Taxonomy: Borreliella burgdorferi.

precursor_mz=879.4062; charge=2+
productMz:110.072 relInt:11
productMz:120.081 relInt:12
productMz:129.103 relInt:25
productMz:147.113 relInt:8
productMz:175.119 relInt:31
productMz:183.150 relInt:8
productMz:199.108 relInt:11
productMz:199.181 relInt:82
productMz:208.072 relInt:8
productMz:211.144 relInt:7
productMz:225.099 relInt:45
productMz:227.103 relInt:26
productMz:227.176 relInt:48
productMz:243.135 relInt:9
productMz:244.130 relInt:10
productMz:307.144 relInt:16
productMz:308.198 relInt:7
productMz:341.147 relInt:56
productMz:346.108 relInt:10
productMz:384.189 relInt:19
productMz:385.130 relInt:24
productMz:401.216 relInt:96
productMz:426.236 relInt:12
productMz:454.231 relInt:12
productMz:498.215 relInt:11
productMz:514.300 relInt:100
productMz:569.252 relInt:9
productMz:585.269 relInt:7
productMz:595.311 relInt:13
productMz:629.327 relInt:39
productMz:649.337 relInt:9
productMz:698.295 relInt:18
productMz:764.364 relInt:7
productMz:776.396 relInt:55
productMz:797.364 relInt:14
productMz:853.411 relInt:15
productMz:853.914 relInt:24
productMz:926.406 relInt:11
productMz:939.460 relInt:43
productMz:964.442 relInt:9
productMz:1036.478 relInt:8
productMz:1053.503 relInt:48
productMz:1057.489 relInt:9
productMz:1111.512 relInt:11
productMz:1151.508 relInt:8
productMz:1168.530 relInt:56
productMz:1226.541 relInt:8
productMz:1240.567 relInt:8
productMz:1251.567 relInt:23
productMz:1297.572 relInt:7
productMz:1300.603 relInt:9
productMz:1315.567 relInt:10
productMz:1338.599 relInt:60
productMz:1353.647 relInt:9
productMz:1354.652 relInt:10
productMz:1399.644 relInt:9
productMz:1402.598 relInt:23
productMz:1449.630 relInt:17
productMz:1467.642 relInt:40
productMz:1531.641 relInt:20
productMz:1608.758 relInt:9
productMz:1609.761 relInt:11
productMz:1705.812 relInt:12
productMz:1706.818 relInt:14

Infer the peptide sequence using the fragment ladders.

In neutral form, the 2+ precursor at m/z 879.4062 has a mass of 1756.798 Da.

y series | from C-terminus | start H2O + H+ (19.018):
y1 175.119: +156.101 = R
y3 401.216: +226.097 = a gap (could be E + P, in either order)
y4 514.300: +113.084 = L/I
y5 629.327: +115.027 = D
y6 776.396: +147.069 = F
y7 939.460: +163.064 = Y
y8 1053.503: +114.043 = N
y9 1168.530: +115.027 = D
y10 1315.567: +147.037 = M(+15.99)
y11 1402.598: +87.031 = S
y12 1531.641: +129.043 = E
From the end of the y ladder to the whole peptide (MH+): 226.16 = tentatively L/I + L/I

Combined: <gap 226.16>ESM[+15.9949]DNYFDL<gap 226.097>R. These steps give only the mass of each gap. L is written for L/I.

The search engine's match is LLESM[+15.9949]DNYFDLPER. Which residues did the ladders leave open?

LL weighs 226.168, for the gap of 226.16.
PE weighs 226.095, for the gap of 226.097.
Total: 1756.798 Da calculated, 1756.798 Da from the precursor.

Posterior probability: 99%
What each peak is: y1 at 175.119; y3 at 401.216; y4 at 514.300; y5 at 629.327; y6 at 776.396; y7 at 939.460; y8 at 1053.503; y9 at 1168.530; y10 at 1315.567; y11 at 1402.598; y12 at 1531.641; b2 at 227.176; y3-NH3 at 384.189; y8-NH3 at 1036.478; y9-NH3 at 1151.508; y10-CH4SO at 1251.567; y11-CH4SO at 1338.599; y12-CH4SO at 1467.642; a2 at 199.181; int(LP-CO) at 183.150; int(PE-CO) at 199.108; int(LP) at 211.144; int(PE) at 227.103; int(LE) at 243.135; F immonium at 120.081